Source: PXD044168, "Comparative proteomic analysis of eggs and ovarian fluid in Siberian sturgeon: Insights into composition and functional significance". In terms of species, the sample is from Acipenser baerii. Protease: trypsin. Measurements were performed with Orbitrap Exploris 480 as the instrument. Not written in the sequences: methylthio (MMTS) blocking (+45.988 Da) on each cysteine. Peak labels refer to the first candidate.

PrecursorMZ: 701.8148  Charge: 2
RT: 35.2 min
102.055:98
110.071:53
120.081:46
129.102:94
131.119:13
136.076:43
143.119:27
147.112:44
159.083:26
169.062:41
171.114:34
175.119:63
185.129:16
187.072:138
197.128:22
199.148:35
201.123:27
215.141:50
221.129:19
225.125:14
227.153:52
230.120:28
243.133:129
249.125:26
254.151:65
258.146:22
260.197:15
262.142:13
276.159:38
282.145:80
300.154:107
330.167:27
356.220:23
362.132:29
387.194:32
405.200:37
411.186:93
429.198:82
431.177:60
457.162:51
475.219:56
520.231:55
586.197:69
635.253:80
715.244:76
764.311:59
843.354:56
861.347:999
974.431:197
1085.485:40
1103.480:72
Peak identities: {"y1": 147.112, "y2": 276.159, "y3": 405.200, "y4": 520.231, "y5": 635.253, "y7": 861.347, "y7^2": 431.177, "y8": 974.431, "y9": 1103.480, "b2": 187.072, "b3": 300.154, "b4": 429.198, "y1-H2O": 129.102, "y2-H2O": 258.146, "y3-H2O": 387.194, "y9-H2O": 1085.485, "b2-H2O": 169.062, "b3-H2O": 282.145, "b4-H2O": 411.186, "a1": 102.055, "int(GL-CO)": 143.119, "int(GL)": 171.114, "int(LE-CO)": 215.141, "int(LE-H2O)": 225.125, "int(LE)": 243.133, "int(LEL)": 356.220, "int(PEDDE)": 586.197, "int(PEDDEE)": 715.244}
Best hit: EGLELPEDDEEK
P(correct): 75%
Could also be: EGLELPEDEDEK (25%)
Observed mass: 1401.615 Da